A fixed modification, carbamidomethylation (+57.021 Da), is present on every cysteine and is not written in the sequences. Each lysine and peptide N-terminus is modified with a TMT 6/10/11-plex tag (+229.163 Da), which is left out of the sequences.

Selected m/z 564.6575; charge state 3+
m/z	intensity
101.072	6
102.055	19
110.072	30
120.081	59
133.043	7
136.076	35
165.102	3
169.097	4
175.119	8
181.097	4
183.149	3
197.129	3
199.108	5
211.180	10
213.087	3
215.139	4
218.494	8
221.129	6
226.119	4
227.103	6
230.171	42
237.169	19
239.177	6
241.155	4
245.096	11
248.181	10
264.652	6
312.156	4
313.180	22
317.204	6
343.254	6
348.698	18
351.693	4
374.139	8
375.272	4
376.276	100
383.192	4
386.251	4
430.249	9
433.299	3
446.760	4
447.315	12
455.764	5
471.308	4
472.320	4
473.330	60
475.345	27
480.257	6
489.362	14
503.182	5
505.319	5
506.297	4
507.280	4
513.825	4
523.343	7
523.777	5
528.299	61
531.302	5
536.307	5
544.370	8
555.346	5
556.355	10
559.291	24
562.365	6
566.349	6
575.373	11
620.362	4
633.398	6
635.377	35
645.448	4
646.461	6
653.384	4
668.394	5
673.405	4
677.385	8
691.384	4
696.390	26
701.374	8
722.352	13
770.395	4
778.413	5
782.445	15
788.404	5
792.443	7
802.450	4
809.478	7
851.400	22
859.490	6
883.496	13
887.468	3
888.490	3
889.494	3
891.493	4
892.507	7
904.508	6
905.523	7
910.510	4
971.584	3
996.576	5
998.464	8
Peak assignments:
- y1 +K, 376.276
- y2 +V, 475.345
- y3 +C, 635.377
- y4 +F, 782.445
- y5 +T, 883.496
- y6 +L, 996.576
- b1 +S, 317.204
- b3 +PN, 528.299
- b5 +PA, 696.390
- b6 +L, 809.478
- b6-NH3, 792.443
- b7-H2O, 892.507
- a5, 668.394
- imm. F, 120.081
- imm. C(cam), 133.043
- whole tag, 230.171
Peptide: SPNPALTFCVK
Match probability: 99%
Mods: only the fixed ones | Theoretical neutral mass: 1690.9482 Da | Error: +1.5 ppm | Bond coverage: 8 of 10 | Measured neutral mass: 1690.951 Da

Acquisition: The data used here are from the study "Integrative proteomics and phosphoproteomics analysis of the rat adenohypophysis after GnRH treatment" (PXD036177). Origin (species): Rattus norvegicus. Sample details: material: adenohypophysis; multiplexed conditions: negative control and GnRH (gonadorelin) treated. Digestion protease: trypsin. Instrument = Q Exactive HF; fragmentation = HCD.